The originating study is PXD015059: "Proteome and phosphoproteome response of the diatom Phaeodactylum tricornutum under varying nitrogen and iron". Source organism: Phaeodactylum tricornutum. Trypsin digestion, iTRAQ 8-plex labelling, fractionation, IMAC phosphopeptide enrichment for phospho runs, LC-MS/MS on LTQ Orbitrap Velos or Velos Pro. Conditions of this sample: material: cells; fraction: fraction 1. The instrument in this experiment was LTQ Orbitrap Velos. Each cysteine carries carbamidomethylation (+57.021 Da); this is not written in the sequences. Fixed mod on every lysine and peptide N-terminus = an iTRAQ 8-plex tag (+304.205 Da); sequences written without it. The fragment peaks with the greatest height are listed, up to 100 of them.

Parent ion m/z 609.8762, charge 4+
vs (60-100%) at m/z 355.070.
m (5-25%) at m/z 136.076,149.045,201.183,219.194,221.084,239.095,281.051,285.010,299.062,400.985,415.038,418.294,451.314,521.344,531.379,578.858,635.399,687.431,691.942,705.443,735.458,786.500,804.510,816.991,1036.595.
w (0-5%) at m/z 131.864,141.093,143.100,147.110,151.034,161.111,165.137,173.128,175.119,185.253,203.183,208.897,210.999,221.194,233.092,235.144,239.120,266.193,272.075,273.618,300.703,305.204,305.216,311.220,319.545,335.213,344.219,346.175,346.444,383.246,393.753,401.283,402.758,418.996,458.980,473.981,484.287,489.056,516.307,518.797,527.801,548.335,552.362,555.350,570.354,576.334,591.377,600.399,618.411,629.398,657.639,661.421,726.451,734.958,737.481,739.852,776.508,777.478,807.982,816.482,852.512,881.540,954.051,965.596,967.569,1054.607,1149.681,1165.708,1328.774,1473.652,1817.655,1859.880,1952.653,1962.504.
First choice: ILSSVYSLIDKGTK
Conf.: 99%
Competing matches: none
Modified residues: only the fixed ones; Bond coverage: 12 of 13; Neutral mass: 2435.476 Da; Residues whose order the peaks leave open: K11-G12
Assigned peaks: {"y1": 451.314, "y2": 552.362, "y4 2+": 521.344, "y5 2+": 578.858, "y6 2+": 635.399, "y7 2+": 691.942, "y8 2+": 735.458, "y9 2+": 816.991, "b1": 418.294, "b2": 531.379, "b3": 618.411, "b4": 705.443, "b5": 804.510, "b6": 967.569, "b7": 1054.607, "y3-H2O": 591.377, "y8-H2O 2+": 726.451, "y9-H2O 2+": 807.982, "b3-H2O": 600.399, "b4-H2O": 687.431, "b5-H2O": 786.500, "b7-H2O": 1036.595, "b8-H2O": 1149.681, "a5": 776.508, "internal DK": 548.335, "internal IDK": 661.421, "imm(Y)": 136.076, "whole tag": 305.216}